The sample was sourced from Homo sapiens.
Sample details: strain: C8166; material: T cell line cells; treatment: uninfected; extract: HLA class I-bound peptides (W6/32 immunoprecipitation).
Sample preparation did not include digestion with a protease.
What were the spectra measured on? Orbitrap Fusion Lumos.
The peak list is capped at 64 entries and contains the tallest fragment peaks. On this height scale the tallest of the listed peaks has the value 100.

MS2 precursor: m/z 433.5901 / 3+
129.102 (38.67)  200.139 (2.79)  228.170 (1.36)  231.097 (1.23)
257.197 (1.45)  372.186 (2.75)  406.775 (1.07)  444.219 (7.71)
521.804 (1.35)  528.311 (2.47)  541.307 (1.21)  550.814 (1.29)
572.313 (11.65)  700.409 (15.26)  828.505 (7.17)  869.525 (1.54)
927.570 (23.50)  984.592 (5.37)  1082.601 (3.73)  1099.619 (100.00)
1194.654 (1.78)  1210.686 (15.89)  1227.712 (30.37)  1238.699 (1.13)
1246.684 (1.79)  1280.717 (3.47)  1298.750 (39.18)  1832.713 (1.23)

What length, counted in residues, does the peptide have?
A total of 12 residues.

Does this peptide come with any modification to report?
No modification to report.

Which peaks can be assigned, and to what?
231.097 = y2 +PD, 444.219 = y4 +GR, 572.313 = y5 +K, 700.409 = y6 +K, 828.505 = y7 +K, 927.570 = y8 +V, 521.804 = y9^2 +D, 1099.619 = y10 +G, 1227.712 = y11 +K, 200.139 = b2 +AK, 372.186 = b4 +GD, 1082.601 = y10-NH3, 541.307 = y10-H2O^2, 1210.686 = y11-NH3, 1298.750 = precursor, 228.170 = internal VK, 257.197 = internal KK

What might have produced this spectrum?
AKGDVKKKGRPD, 99%

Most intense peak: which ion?
You are looking at y10 at m/z 1099.619, which corresponds to the last 10 residues (GDVKKKGRPD), charge 1+.

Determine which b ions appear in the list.
b2 and b4.

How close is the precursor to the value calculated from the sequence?
The deviation from the calculated m/z of 433.5895 is +1.4 ppm.